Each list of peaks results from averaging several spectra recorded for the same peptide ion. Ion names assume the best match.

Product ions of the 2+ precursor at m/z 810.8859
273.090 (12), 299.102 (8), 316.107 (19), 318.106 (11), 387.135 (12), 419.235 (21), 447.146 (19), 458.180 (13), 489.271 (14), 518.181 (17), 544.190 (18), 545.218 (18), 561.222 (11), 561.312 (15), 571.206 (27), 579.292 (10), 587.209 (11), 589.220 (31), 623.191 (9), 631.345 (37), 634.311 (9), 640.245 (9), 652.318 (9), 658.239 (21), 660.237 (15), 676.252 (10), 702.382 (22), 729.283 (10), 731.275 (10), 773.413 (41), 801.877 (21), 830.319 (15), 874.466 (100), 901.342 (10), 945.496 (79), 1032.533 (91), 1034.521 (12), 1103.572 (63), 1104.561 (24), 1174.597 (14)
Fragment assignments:
y5: 489.271
y7: 631.345
y8: 702.382
y9: 773.413
y10: 874.466
y11: 945.496
y12: 1032.533
y13: 1103.572
y14: 1174.597
y15 2+: 652.318
b3: 318.106
b4: 447.146
b5: 518.181
b6: 589.220
b7: 676.252
y14-NH3 2+: 579.292
b6-H2O: 571.206
b7-H2O: 658.239
b8-H2O: 729.283
b9-H2O: 830.319
b10-H2O: 901.342
a6: 561.222
p-H2O 2+: 801.877
internal-DEA: 316.107
y13 13C: 1104.561
Assignment: AMDEAASATAAAAAATAR (confidence 99%)
Molecular formula: C64H109N21O26S
Explained intensity: 79%
Bonds covered: 10 of 17

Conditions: Sampled organism(s): Zea mays. MS/MS fragmentation: CID.